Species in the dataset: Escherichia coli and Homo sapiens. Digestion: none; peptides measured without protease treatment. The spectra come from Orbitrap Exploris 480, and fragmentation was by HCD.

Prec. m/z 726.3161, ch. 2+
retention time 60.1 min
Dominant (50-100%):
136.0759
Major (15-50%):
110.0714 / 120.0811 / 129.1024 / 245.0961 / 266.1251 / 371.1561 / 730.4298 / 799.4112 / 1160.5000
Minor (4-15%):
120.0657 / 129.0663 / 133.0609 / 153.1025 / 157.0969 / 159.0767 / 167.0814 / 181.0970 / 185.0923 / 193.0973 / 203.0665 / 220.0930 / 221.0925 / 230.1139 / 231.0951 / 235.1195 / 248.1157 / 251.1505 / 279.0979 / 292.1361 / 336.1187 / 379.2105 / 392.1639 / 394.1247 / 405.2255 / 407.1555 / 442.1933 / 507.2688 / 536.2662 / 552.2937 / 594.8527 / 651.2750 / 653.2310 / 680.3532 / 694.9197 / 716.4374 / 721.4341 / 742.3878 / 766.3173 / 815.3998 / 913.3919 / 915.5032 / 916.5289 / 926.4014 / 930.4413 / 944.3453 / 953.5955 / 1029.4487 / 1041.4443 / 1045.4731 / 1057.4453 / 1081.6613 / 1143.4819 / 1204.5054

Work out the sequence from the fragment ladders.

Precursor m/z = 726.3161, charge = 2+, neutral mass = 1450.618 Da.

y-ion series, C-terminus onward, starting at 19.018 (water plus a proton):
y1 120.0657: +101.0479 = T
y ion 742.3878: +622.3221 = a gap (residues unknown)
y ion 799.4112: +57.0234 = G
y ion 930.4413: +131.0301 = M
y ion 1045.4731: +115.0318 = D
y ion 1160.5000: +115.0269 = D
From the last y ion to the intact peptide (MH+): 291.12 = a gap that could be Q + Y

b ladder, starting at 1.007 for a proton, read from the N-terminus:
b ion 129.0663: +128.0590 = a gap that could be Q, or A + G
b ion 407.1555: +278.0892 = a gap that could be D + Y, or F + M, or M + M(+15.99)
b ion 653.2310: +246.0755 = a gap that could be D + M
b ion 944.3453: +291.1143 = a gap that could be Q + Y
b ion 1057.4453: +113.1000 = L/I
b ion 1204.5054: +147.0601 = F
From the last b ion to the whole peptide (MH+ - H2O): 229.11 = a gap that could be Q + T

From b 129.0663, y 1160.5000 and the neutral mass: 163.07 = Y
From b 944.3453, y 742.3878 and the neutral mass: 234.10 = a gap that could be A + Y, or F + S, or H + P
From b 1204.5054, y 120.0657 and the neutral mass: 128.06 = Q

Combined: <gap 128.0590>YDDMG<gap 234.10>LFQT. These steps give only the mass of each gap. Mass does not tell L from I, so L stands for either.

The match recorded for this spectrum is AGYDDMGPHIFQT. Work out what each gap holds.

Gap 128.0590 -> AG (128.059)
Gap 234.10 -> PH (234.112)
Total: 1450.619 Da calculated, 1450.618 Da from the precursor.

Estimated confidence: very strong
Marked peaks: {"y(1)": 120.0657, "y(6)": 742.3878, "y(7)": 799.4112, "y(8)": 930.4413, "y(9)": 1045.4731, "y(10)": 1160.5000, "b(2)": 129.0663, "b(4)": 407.1555, "b(6)": 653.2310, "b(9)": 944.3453, "b(10)": 1057.4453, "b(11)": 1204.5054, "y(2)-H2O": 230.1139, "y(2)-NH3": 231.0951, "y(10)-NH3": 1143.4819, "a(10)": 1029.4487, "internal GYD": 336.1187, "internal YDD": 394.1247, "internal GPHI": 405.2255, "imm H": 110.0714, "imm F": 120.0811, "imm Y": 136.0759}